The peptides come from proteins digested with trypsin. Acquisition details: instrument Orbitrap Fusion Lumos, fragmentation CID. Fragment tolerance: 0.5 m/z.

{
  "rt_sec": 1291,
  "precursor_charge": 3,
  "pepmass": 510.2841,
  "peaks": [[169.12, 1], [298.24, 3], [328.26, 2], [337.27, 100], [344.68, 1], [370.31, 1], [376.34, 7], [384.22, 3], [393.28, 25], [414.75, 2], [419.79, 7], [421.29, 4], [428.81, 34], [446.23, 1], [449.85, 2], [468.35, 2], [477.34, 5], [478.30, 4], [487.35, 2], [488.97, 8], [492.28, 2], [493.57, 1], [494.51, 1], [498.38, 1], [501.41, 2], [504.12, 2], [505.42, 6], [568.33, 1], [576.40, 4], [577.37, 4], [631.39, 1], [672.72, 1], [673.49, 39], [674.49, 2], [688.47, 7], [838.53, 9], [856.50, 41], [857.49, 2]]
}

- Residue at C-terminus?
  Lysine, symbol K.

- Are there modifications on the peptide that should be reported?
  Yes, record a TMT 6/10/11-plex tag on the N-terminus and a TMT 6/10/11-plex tag on K11.

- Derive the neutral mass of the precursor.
  Using (m/z − 1.00728) × 3, the mass is 1527.830 Da.

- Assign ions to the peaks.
  337.27 (y4²⁺) | 376.34 (y1) | 384.22 (b6-H2O²⁺) | 393.28 (b6²⁺) | 419.79 (b7-H2O²⁺) | 421.29 (y6²⁺) | 428.81 (b7²⁺) | 477.34 (b8²⁺) | 505.42 (y2) | 576.40 (y3) | 631.39 (b4) | 673.49 (y4) | 674.49 (y4+i) | 688.47 (b5) | 838.53 (b7-H2O) | 856.50 (b7) | 857.49 (b7+i)

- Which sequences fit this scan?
  - (+229.16)-SAQDGPAPAEK(+229.16) (99%)

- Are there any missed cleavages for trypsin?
  There are none.

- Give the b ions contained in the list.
  b4, b5, b6, b7 and b8.

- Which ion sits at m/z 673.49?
  The ion y4 accounts for m/z 673.49: the last 4 residues (PAEK), charge 1+.

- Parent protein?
  Zinc phosphodiesterase ELAC protein 2 (ELAC2, Q9BQ52), residues 466 to 476.